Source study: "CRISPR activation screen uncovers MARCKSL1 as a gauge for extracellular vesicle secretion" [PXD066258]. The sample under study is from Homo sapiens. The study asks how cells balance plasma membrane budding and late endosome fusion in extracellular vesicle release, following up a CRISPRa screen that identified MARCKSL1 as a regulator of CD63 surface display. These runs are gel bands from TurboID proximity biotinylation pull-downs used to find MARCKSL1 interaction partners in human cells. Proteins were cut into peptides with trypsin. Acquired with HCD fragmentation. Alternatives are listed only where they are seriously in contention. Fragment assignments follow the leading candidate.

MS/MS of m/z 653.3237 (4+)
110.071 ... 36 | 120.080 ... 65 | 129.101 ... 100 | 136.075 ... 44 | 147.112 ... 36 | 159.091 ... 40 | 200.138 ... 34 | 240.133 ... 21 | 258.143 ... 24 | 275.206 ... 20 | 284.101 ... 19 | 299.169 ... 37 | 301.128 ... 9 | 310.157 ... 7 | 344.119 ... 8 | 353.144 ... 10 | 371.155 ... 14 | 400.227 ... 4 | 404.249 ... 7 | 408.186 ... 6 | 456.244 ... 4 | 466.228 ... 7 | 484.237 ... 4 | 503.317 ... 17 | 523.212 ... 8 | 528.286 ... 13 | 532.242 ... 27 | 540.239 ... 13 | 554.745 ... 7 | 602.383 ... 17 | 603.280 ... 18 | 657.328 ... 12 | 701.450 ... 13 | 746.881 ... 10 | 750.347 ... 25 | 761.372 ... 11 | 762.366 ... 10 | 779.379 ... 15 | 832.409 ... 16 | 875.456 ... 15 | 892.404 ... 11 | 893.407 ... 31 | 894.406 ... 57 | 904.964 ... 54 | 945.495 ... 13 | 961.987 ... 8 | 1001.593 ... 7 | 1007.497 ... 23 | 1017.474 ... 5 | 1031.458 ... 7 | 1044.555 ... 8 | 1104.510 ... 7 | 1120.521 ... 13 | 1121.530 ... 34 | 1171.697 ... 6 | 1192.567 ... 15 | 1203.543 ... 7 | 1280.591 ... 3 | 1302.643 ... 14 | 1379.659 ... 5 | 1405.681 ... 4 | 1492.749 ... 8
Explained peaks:
| m/z | ion |
|---|---|
| 110.071 | Imm-H |
| 129.101 | y1-H2O |
| 147.112 | y1 |
| 159.091 | Imm-W |
| 275.206 | y2 |
| 371.155 | b4-H2O |
| 404.249 | y3 |
| 484.237 | b5-H2O |
| 503.317 | y4 |
| 602.383 | y5 |
| 701.450 | y6 |
| 904.964 | y17²⁺ |
| 961.987 | y18²⁺ |
| 1001.593 | y9 |
| 1171.697 | y11 |
Suggested sequence: GETTLWNPGC[Carbamidomethyl]DHAGIATQVVVEKK
Probability correct: 90%
Modified residues: carbamidomethylation on C10; Elemental formula: C113H180N32O37S; Monoisotopic mass: 2609.2908 Da; Bond coverage: 10 of 23; Protein: Valine--tRNA ligase (VARS1, P26640); Residues: 372-395; Organism: Homo sapiens; Neutral mass: 2609.266 Da